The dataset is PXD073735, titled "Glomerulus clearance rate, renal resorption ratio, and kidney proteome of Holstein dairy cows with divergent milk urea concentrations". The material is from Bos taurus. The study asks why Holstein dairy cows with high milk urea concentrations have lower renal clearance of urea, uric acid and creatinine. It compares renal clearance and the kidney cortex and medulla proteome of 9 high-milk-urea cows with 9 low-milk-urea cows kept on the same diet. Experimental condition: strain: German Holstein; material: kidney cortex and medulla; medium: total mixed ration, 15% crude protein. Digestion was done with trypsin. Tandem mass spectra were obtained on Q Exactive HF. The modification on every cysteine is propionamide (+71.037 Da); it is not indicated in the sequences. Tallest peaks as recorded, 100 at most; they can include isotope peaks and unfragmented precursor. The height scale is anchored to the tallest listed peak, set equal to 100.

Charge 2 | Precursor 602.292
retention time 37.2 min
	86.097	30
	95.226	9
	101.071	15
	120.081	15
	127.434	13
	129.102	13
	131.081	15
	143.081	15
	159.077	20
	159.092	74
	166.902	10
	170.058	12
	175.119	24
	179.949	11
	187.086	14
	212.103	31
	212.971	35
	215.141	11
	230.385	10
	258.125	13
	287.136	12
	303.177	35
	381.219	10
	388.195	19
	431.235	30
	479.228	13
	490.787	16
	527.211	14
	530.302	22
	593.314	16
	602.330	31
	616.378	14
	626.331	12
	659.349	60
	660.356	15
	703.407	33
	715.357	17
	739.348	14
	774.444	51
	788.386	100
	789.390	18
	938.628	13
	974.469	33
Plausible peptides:
1) ASAWEEVQQR | near certain, 99%
Modified residues: none
Elemental formula: C51H78N16O18
Calculated monoisotopic mass: 1202.5680 Da
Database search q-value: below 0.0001
Protein match: Brefeldin A-inhibited guanine nucleotide-exchange protein 1 (ARFGEF1, O46382)
Location: 1744-1753
Neutral mass: 1202.569 Da
Assignments: 175.119 = y1 +R, 303.177 = y2 +Q, 431.235 = y3 +Q, 530.302 = y4 +V, 659.349 = y5 +E, 788.386 = y6 +E, 974.469 = y7 +W, 159.077 = b2 +AS, 479.228 = y7-NH3++, 212.103 = b3-H2O, 131.081 = a2, 258.125 = int(AW), 101.071 = imm. Q, 159.092 = imm. W, 660.356 = y5 13C, 789.390 = y6 13C